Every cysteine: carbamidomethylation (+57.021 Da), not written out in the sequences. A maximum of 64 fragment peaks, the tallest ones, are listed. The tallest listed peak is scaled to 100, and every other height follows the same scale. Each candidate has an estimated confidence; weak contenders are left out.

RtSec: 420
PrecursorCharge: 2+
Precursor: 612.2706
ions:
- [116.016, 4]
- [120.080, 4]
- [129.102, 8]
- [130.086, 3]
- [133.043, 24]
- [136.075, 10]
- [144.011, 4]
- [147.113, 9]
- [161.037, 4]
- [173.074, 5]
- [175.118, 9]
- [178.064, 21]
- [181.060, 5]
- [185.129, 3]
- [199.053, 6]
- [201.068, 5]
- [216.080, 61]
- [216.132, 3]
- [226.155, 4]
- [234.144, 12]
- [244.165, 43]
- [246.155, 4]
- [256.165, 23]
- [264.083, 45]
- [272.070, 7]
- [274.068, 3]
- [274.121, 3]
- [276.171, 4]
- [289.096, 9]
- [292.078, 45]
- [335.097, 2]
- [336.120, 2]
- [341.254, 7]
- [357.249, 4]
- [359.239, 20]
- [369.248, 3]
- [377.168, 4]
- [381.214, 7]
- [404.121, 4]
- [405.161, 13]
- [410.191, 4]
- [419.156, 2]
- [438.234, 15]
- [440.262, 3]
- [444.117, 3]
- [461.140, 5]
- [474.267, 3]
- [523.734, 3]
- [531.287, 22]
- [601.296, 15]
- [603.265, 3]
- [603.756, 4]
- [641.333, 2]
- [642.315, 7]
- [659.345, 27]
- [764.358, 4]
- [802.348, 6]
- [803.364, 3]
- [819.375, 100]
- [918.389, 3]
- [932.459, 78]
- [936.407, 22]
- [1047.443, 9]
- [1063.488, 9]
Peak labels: 133.04 (a1) | 175.12 (y1) | 185.13 (int IA) | 246.16 (y2) | 264.08 (a2) | 274.07 (b2-H2O) | 274.12 (int IC) | 292.08 (b2) | 359.24 (y3) | 377.17 (a3) | 405.16 (b3) | 410.19 (y7^2) | 474.27 (y4) | 531.29 (y5) | 603.27 (prec-H2O^2) | 603.76 (prec-NH3^2) | 641.33 (y6-H2O) | 642.32 (y6-NH3) | 659.35 (y6) | 802.35 (y7-NH3) | 819.38 (y7) | 932.46 (y8)
Proposed sequence: CMICQGDIAR, 99%
Modified residues: only the fixed ones
Chemical formula: C47H82N16O16S3
Calculated monoisotopic mass: 1222.5257 Da
Mass error: +0.8 ppm
Bonds covered: 8 of 9
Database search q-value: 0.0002
Precursor neutral mass: 1222.527 Da
Order taken from the database: C1-M2
Further peaks fit a co-eluting peptide: CQDGYYGFSK, 2+, precursor 612.75. Ions: 147.11 (y1) | 234.14 (y2) | 289.10 (b2) | 381.21 (y3) | 404.12 (b3) | 438.23 (y4) | 461.14 (b4) | 601.30 (y5) | 764.36 (y6) | 936.41 (y8)

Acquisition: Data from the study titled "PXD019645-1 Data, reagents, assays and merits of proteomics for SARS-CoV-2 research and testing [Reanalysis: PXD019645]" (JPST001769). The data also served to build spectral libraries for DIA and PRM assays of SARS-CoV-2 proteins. The protease here was trypsin. Instrument for these spectra: Orbitrap Fusion Lumos.